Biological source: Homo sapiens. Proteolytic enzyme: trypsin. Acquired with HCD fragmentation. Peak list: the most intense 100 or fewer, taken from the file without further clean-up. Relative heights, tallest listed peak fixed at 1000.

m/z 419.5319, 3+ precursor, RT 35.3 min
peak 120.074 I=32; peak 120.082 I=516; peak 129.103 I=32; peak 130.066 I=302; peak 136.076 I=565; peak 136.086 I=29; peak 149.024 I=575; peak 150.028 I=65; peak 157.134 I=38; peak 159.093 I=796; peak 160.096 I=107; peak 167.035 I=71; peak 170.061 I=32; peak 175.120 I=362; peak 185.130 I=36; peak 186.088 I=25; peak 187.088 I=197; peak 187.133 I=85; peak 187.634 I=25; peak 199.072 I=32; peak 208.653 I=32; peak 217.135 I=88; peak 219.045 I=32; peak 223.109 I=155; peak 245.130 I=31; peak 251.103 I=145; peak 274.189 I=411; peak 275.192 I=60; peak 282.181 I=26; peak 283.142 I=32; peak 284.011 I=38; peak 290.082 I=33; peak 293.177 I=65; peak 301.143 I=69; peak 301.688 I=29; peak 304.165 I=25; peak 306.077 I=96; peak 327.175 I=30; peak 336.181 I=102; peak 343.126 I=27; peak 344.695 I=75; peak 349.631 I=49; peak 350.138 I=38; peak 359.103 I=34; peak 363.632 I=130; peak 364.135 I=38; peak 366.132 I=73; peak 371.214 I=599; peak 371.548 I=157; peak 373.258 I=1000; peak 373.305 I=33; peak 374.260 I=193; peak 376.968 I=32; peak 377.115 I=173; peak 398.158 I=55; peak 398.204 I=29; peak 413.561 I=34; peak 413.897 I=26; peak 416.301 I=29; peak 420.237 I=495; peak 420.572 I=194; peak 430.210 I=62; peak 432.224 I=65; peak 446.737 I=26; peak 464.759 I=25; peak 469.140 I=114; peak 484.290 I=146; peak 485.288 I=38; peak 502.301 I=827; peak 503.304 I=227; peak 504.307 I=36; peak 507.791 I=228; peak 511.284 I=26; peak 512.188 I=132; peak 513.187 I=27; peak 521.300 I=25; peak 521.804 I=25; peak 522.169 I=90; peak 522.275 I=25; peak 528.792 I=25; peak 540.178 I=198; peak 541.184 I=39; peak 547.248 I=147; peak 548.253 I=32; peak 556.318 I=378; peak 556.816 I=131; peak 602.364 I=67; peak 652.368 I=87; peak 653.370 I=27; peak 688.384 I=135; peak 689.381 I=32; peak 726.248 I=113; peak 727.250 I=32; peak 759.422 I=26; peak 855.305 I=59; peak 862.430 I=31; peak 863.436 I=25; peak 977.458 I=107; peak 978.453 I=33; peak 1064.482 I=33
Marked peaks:
mz,ion
136.076,immonium Y
159.093,immonium W
160.096,immonium W isotope
175.120,y1
187.133,y3²⁺
187.634,y3²⁺ isotope
223.109,a2
251.103,b2
274.189,y2
275.192,y2 isotope
336.181,y5-NH3²⁺
344.695,y5²⁺
373.258,y3
374.260,y3 isotope
484.290,y4-H2O
485.288,y4-H2O isotope
502.301,y4
503.304,y4 isotope
504.307,y4 2nd isotope
688.384,y5
689.381,y5 isotope
759.422,y6
Possible identities:
  YSSC[+57.0215]AWEVVR 99%
Chemical formula: C55H81N15O17S
Calculated monoisotopic mass: 1255.5656 Da
Precursor mass error: +6.6 ppm
Explained intensity: 43%
Backbone bonds with an ion: 7 of 9
Protein match: Interferon alpha-8 (IFNA8, P32881)
Residues: 159-168
Taxon: Homo sapiens
Observed mass: 1255.574 Da
Residues the ladder does not order: Y1-S2, S3-C4